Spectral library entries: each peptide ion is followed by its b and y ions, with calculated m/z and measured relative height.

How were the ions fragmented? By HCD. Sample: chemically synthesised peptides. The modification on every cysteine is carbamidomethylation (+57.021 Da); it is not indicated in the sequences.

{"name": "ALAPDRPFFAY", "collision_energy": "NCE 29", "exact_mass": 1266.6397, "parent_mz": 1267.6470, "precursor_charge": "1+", "peak_list": [[185.128, 1, "b2"], [256.166, 2, "b3"], [400.187, 1, "y3"], [624.346, 51, "b6"], [644.308, 21, "y5"], [800.409, 100, "y6"], [868.468, 2, "b8"], [1012.489, 10, "y8"], [1015.536, 5, "b9"], [1083.526, 5, "y9"], [1086.573, 17, "b10"]]}

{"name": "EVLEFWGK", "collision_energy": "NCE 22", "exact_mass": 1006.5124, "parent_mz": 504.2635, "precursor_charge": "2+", "peak_list": [[147.113, 2, "y1"], [204.134, 24, "y2"], [229.118, 26, "b2"], [342.202, 3, "b3"], [390.214, 87, "y3"], [439.742, 2, "y7(2+)"], [471.245, 2, "b4"], [537.282, 100, "y4"], [666.325, 76, "y5"], [779.409, 81, "y6"], [878.477, 1, "y7"]]}

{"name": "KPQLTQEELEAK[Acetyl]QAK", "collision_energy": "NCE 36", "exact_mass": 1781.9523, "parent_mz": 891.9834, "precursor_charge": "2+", "peak_list": [[147.113, 64, "y1"], [218.150, 76, "y2"], [226.155, 100, "b2"], [346.208, 69, "y3"], [354.214, 38, "b3"], [467.298, 32, "b4"], [516.314, 84, "y4"], [587.351, 70, "y5"], [716.394, 56, "y6"], [825.446, 29, "b7"], [829.478, 22, "y7"], [954.489, 81, "b8"], [958.520, 27, "y8"], [1067.573, 34, "b9"], [1087.563, 27, "y9"], [1196.616, 64, "b10"], [1267.653, 68, "b11"], [1316.669, 93, "y11"], [1437.758, 25, "b12"]]}

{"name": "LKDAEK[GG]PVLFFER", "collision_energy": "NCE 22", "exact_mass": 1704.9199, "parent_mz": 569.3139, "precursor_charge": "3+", "peak_list": [[175.119, 3, "y1"], [242.186, 18, "b2"], [299.653, 6, "y4(2+)"], [304.162, 3, "y2"], [356.195, 8, "y5(2+)"], [357.213, 4, "b3"], [400.219, 45, "b6(2+)"], [428.250, 4, "b4"], [448.745, 13, "b7(2+)"], [451.230, 29, "y3"], [454.255, 68, "y7(2+)"], [498.280, 70, "b8(2+)"], [554.822, 73, "b9(2+)"], [557.293, 22, "b5"], [575.324, 20, "y8(2+)"], [598.298, 100, "y4"], [628.356, 19, "b10(2+)"], [639.846, 3, "y9(2+)"], [675.364, 6, "y10(2+)"], [701.890, 2, "b11(2+)"], [711.382, 84, "y5"], [732.878, 33, "y11(2+)"], [766.411, 2, "b12(2+)"], [796.925, 8, "y12(2+)"], [799.431, 41, "b6"], [810.451, 16, "y6"], [907.504, 50, "y7"], [995.552, 9, "b8"], [1108.636, 3, "b9"]]}